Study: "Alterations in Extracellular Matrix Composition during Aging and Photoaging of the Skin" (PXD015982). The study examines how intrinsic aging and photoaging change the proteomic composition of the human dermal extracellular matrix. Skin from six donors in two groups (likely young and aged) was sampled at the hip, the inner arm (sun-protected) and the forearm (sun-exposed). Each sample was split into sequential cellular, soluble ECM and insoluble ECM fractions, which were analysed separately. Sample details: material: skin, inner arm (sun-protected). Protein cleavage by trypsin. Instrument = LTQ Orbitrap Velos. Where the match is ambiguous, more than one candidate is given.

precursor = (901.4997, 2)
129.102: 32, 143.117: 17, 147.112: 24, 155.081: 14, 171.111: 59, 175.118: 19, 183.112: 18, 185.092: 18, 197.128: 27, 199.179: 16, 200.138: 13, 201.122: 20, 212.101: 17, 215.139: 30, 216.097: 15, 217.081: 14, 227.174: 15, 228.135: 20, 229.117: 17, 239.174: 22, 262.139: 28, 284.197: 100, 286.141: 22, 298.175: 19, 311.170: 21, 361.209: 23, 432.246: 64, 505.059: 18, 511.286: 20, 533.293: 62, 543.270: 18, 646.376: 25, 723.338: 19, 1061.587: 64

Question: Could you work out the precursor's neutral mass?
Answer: 1800.985 Da. Working: subtract the proton mass 1.00728 from the m/z, then multiply by 2.

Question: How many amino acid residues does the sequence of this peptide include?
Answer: 17 residues in total.

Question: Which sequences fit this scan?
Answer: LGLLDTQTSQVLTAVDK (confidence 99%)

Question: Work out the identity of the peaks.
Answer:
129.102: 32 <y1-H2O>, 143.117: 17 <a2>, 147.112: 24 <y1>, 155.081: 14 <none>, 171.111: 59 <b2>, 175.118: 19 <none>, 183.112: 18 <none>, 185.092: 18 <none>, 197.128: 27 <internal-LT-H2O>, 199.179: 16 <internal-LL-CO>, 200.138: 13 <internal-QV-CO>, 201.122: 20 <internal-LD-CO>, 212.101: 17 <none>, 215.139: 30 <internal-LT>, 216.097: 15 <internal-SQ>, 217.081: 14 <internal-DT>, 227.174: 15 <internal-LL>, 228.135: 20 <internal-QV>, 229.117: 17 <internal-LD>, 239.174: 22 <none>, 262.139: 28 <y2>, 284.197: 100 <b3>, 286.141: 22 <internal-AVD>, 298.175: 19 <none>, 311.170: 21 <none>, 361.209: 23 <y3>, 432.246: 64 <y4>, 505.059: 18 <none>, 511.286: 20 <none>, 533.293: 62 <y5>, 543.270: 18 <none>, 646.376: 25 <y6>, 723.338: 19 <none>, 1061.587: 64 <y10>

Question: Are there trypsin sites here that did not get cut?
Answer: None.